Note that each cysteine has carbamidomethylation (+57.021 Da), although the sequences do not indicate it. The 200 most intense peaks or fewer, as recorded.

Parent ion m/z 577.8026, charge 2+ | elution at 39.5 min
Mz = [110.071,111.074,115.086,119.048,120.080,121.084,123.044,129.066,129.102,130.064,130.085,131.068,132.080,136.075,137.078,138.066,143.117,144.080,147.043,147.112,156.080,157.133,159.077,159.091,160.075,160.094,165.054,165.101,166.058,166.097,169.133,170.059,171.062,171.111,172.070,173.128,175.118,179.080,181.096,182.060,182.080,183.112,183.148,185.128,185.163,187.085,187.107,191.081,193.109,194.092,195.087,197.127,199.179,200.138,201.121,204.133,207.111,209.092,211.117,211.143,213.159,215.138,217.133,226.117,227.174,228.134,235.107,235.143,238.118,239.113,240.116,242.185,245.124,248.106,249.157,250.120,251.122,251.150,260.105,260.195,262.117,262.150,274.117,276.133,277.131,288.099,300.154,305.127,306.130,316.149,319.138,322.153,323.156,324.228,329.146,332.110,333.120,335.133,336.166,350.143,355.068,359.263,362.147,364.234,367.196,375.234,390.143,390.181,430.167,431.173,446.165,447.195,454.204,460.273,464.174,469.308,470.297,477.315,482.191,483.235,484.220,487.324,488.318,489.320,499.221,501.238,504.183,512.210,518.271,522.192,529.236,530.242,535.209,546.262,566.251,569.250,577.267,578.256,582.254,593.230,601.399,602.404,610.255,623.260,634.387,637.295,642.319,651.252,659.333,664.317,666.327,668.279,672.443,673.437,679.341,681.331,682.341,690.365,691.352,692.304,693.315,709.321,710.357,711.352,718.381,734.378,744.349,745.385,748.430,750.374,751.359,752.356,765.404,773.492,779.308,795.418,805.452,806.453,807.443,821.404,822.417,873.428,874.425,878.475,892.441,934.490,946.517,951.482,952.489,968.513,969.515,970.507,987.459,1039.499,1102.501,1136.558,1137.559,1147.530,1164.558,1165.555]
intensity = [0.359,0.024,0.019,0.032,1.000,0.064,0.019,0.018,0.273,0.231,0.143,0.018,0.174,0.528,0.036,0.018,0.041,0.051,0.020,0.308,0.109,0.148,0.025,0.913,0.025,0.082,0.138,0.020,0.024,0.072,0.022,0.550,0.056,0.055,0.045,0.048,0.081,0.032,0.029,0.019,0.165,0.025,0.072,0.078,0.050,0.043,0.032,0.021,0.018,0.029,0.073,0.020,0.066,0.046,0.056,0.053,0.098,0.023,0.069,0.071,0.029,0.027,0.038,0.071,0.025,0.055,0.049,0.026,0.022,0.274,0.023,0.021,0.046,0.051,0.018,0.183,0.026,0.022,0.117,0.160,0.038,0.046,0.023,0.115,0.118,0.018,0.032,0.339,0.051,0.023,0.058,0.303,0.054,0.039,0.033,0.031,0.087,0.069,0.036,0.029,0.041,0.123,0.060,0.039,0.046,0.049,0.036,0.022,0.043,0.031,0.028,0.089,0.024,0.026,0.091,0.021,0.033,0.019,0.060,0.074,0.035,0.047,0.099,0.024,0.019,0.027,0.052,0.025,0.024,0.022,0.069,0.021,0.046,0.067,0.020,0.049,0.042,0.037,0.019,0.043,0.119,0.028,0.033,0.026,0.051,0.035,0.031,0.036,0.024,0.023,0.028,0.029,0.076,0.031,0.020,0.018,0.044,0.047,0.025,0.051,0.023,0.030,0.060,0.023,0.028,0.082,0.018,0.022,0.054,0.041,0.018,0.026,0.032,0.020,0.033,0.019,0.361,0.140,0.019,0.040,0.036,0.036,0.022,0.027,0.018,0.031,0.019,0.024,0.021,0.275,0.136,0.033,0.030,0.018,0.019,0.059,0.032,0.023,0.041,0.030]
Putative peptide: WYGNFQVLK (prob. 0.99)
PTMs: none
Formula: C57H79N13O13
Calculated monoisotopic mass: 1153.5920 Da
Precursor error: -1.2 ppm
Bond coverage: 8 of 8
Fragment assignments: F immonium 120.08, W immonium 159.09, Y immonium 136.08, y7 805.45, y1 147.11, a2 322.15, y8 968.51, y1-H2O 129.10, y2 260.20, y1-NH3 130.09, y7 13C 806.45, y8 13C 969.52, y3 359.26, internal GNFQ 447.20, W immonium 13C 160.09, internal YGN 335.13, F immonium 13C 121.08, internal GNF 319.14, a2 13C 323.16, y6 748.43, b4-NH3 504.18, y5 634.39, y4 487.32, Y immonium 13C 137.08, b5-NH3 651.25, y4-NH3 470.30, b6-NH3 779.31, b5 668.28, y8-NH3 951.48, y4-H2O 469.31, y8-NH3 13C 952.49, y2-H2O 242.19

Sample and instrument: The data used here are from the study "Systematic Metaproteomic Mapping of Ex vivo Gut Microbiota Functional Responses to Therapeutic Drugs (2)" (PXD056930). Conditions of this sample: organism: human gut metagenome; material: feces (ex vivo cultured gut microbiota). Proteins were digested with trypsin. Instrument used: Orbitrap Exploris 480. Fragmentation used: HCD.